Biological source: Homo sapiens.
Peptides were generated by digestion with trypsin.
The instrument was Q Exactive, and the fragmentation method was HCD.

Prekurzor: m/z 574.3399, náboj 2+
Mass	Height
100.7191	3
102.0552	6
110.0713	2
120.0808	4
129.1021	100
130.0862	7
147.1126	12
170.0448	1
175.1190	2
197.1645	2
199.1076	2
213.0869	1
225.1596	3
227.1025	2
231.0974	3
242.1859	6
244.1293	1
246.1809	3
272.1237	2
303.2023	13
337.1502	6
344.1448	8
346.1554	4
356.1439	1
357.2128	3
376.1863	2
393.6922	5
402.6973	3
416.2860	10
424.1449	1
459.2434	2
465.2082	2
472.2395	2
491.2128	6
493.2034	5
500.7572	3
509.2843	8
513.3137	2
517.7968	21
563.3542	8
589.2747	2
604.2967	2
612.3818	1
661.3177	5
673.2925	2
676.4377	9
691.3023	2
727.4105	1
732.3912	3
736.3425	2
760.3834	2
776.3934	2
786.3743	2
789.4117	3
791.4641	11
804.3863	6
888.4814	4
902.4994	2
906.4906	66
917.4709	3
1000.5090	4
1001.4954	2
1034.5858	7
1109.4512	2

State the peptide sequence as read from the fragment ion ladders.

Precursor m/z = 574.3399, charge = 2+, neutral mass = 1146.665 Da.

Reading from the C-terminal end, the y series starts at water plus a proton (19.018):
y1 147.1126: +128.0948 = K
y2 246.1809: +99.0683 = V
y3 303.2023: +57.0214 = G
y4 416.2860: +113.0837 = L/I
y5 563.3542: +147.0682 = F
y6 676.4377: +113.0835 = L/I
y7 791.4641: +115.0264 = D
y8 906.4906: +115.0265 = D
y9 1034.5858: +128.0952 = K
Mass difference, last y ion to MH+: 113.09 = L/I

With a proton (1.007) as the starting point, the b ladder from the N-terminus reads:
b2 242.1859: +241.1786 = maybe K + L/I; order not shown
b3 357.2128: +115.0269 = D
b4 472.2395: +115.0267 = D
b6 732.3912: +260.1517 = maybe F + L/I; order not shown
b8 902.4994: +170.1082 = maybe A + V, or G + L/I; order not shown
Step from the final b ion to the whole peptide (MH+ - H2O): 227.16 = maybe K + V; order not shown

The match is the peptide LKDDLFLGVK. Its calculated mass is 1146.665 Da. Caveat: nothing in these steps tells L from I.

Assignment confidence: 0.99
Fragment ions: y1 = 147.1126, y2 = 246.1809, y3 = 303.2023, y4 = 416.2860, y5 = 563.3542, y6 = 676.4377, y7 = 791.4641, y8 = 906.4906, y9 = 1034.5858, y9++ = 517.7968, b2 = 242.1859, b3 = 357.2128, b4 = 472.2395, b6 = 732.3912, b8 = 902.4994, y1-H2O = 129.1021, y1-NH3 = 130.0862, y8-H2O = 888.4814, y9-NH3++ = 509.2843, b2-NH3 = 225.1596, int KD = 244.1293, int DDL = 344.1448, int DLF = 376.1863, int DDLF = 491.2128, F immonium = 120.0808
Probable co-eluting peptide: MRETAFEEDVQLPR/3 at m/z 574.28, with y1 = 175.1190, y4 = 513.3137, b5 = 589.2747, y5 = 612.3818, y6 = 727.4105, b6 = 736.3425, b9 = 1109.4512